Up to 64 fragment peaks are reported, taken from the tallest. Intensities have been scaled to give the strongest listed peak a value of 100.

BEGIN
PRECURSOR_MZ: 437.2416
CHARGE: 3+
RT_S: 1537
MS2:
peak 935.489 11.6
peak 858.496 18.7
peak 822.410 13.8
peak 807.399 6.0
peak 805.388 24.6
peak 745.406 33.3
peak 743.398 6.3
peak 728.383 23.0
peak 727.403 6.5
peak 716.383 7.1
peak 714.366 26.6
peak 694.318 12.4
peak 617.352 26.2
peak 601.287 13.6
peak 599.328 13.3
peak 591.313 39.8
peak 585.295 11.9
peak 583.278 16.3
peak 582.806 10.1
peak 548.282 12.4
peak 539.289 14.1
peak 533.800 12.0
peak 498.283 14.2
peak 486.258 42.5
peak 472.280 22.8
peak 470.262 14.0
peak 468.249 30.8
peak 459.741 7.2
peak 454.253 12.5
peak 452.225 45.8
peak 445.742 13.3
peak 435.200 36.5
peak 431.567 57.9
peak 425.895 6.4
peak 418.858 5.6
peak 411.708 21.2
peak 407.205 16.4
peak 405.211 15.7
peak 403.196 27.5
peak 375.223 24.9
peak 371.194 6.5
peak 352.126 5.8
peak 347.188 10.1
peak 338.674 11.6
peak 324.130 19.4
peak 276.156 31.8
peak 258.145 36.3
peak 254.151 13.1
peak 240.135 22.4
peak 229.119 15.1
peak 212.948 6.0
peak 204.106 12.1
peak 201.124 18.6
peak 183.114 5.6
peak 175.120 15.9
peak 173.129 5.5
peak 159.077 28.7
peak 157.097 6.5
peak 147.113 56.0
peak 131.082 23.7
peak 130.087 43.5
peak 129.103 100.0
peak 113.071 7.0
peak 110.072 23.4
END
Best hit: KDAHIQEIVEK, probability 0.99
Molecular formula: C57H96N16O19
Calculated mass: 1308.7038 Da
Bonds covered: 10 of 10
Source protein: Nicotinamide/nicotinic acid mononucleotide adenylyltransferase 3 (NMNAT3, Q96T66)
Location: 149-159
Taxon: Homo sapiens
Neutral mass: 1308.703 Da
Residues the ladder does not order: none
Peaks accounted for: y1-H2O = 129.10; precursor-NH3 3+ = 431.57; y1 = 147.11; b4 = 452.23; y1-NH3 = 130.09; y10 2+ = 591.31; b4-NH3 = 435.20; y2-H2O = 258.15; y6 = 745.41; y2 = 276.16; b8 2+ = 468.25; b7-NH3 2+ = 403.20; y5 = 617.35; y3 = 375.22; b7-NH3 = 805.39; H immonium = 110.07; y6-NH3 = 728.38; b7 2+ = 411.71; int(DAH) = 324.13; y7 = 858.50; int(VE-CO) = 201.12; int(VE) = 229.12; y8 2+ = 498.28; int(QEIV) = 470.26; b7 = 822.41; b5-NH3 = 548.28; y9 2+ = 533.80; b6-NH3 2+ = 338.67; b8 = 935.49; y10-NH3 2+ = 582.81; b6 2+ = 347.19; b8-NH3 2+ = 459.74; y6-H2O = 727.40; int(IQE) = 371.19

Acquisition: Species: Homo sapiens. Fragmented using HCD.